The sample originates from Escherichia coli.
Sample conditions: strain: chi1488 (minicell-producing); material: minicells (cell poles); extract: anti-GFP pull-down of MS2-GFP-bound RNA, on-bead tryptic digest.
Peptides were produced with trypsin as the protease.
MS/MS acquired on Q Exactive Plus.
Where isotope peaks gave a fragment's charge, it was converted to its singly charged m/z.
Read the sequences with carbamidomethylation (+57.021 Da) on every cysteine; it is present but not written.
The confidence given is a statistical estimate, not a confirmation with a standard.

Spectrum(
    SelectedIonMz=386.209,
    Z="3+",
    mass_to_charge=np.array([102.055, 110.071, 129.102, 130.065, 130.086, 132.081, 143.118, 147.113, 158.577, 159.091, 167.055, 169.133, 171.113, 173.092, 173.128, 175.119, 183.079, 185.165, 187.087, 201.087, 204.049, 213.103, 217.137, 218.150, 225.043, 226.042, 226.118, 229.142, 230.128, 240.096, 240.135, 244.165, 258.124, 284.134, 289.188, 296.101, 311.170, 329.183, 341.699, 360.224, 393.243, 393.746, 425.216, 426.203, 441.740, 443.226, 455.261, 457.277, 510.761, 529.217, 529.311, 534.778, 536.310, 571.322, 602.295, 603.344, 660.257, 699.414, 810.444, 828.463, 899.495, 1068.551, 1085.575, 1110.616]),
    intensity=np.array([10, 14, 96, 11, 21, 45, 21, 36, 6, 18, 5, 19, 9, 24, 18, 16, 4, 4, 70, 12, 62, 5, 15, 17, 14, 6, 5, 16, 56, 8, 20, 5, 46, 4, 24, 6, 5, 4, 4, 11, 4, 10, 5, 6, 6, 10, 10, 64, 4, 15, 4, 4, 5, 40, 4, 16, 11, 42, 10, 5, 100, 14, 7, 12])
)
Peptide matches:
  AWAEKNPAAAK (0.99)
Modified residues: none; Formula: C52H81N15O15; Share of listed intensity explained: 61%; Bond coverage: 10 of 10; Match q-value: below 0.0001; Source protein: Glycine betaine/proline betaine-binding periplasmic protein (proX, P0AFM3); Location: 264-274; Species: Escherichia coli; Measured neutral mass: 1155.605 Da; Residues whose order the peaks leave open: none
Assigned peaks: 899.495 -> y9; 129.102 -> y1-H2O; 457.277 -> y5; 230.128 -> a2; 258.124 -> b2; 699.414 -> y7; 571.322 -> y6; 147.113 -> y1; 289.188 -> y3; 173.092 -> internal-AE-CO; 130.086 -> y1-NH3; 240.135 -> internal-PAA; 159.091 -> imm(W); 218.150 -> y2; 229.142 -> y5^2+; 1068.551 -> y10-NH3; 201.087 -> internal-AE; 360.224 -> y4; 102.055 -> imm(E); 443.226 -> internal-AEKN; 810.444 -> y8-H2O; 1085.575 -> y10; 441.740 -> y9-NH3^2+; 426.203 -> b8-NH3^2+; 828.463 -> y8; 311.170 -> internal-PAAA; 329.183 -> internal-AEK; 341.699 -> y7-NH3^2+; 183.079 -> internal-AE-H2O; 534.778 -> y10-NH3^2+